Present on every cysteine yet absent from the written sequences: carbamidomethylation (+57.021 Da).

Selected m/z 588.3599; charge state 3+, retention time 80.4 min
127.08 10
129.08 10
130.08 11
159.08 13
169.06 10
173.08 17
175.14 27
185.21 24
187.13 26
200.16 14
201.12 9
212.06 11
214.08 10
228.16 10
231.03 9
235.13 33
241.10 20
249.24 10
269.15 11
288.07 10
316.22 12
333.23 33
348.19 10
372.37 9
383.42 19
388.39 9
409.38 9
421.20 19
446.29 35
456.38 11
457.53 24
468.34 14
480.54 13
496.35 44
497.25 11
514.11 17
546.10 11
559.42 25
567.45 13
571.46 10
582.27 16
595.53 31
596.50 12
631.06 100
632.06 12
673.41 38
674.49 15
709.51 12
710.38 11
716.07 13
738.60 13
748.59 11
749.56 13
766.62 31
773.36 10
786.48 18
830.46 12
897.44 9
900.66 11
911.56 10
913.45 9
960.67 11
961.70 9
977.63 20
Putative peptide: RLLLVNGPNLNLLGTR, 99%
Mods: none; Theoretical neutral mass: 1762.0577 Da; Matched intensity: 38%; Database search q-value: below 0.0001; Neutral mass: 1762.058 Da; Order not fixed by the main ion series: R1-L4, G14-T15
Annotation:
127.08 10 ?
129.08 10 ?
130.08 11 ?
159.08 13 ?
169.06 10 ?
173.08 17 ?
175.14 27 y1
185.21 24 ?
187.13 26 ?
200.16 14 ?
201.12 9 ?
212.06 11 ?
214.08 10 ?
228.16 10 ?
231.03 9 ?
235.13 33 ?
241.10 20 ?
249.24 10 ?
269.15 11 ?
288.07 10 ?
316.22 12 y3-NH3
333.23 33 y3
348.19 10 ?
372.37 9 ?
383.42 19 ?
388.39 9 ?
409.38 9 ?
421.20 19 ?
446.29 35 y4
456.38 11 ?
457.53 24 ?
468.34 14 ?
480.54 13 ?
496.35 44 b4
497.25 11 b4 iso1
514.11 17 ?
546.10 11 b10++
559.42 25 y5
567.45 13 a5
571.46 10 ?
582.27 16 ?
595.53 31 b5
596.50 12 b5 iso1
631.06 100 ?
632.06 12 ?
673.41 38 y6
674.49 15 y6 iso1
709.51 12 b6
710.38 11 ?
716.07 13 b13++
738.60 13 ?
748.59 11 ?
749.56 13 ?
766.62 31 b7
773.36 10 ?
786.48 18 y7
830.46 12 ?
897.44 9 ?
900.66 11 y8
911.56 10 ?
913.45 9 ?
960.67 11 ?
961.70 9 ?
977.63 20 b9

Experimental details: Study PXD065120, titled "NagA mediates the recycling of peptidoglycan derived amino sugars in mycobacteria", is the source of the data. Species: Mycolicibacterium smegmatis. Cells grown in 7H9 to OD600 0.8, lysed by lysozyme, bead-beating and sonication; proteins run briefly on SDS-PAGE, in-gel trypsin digestion; nanoLC on Orbitrap Fusion, HCD, label-free. Sample conditions: material: whole cells; medium: Middlebrook 7H9; time: mid-exponential phase (OD600 0.8); genotype: wild type. The proteins were cleaved with trypsin. Source instrument: Orbitrap Fusion. Expect fragment mass errors of up to 0.5 m/z.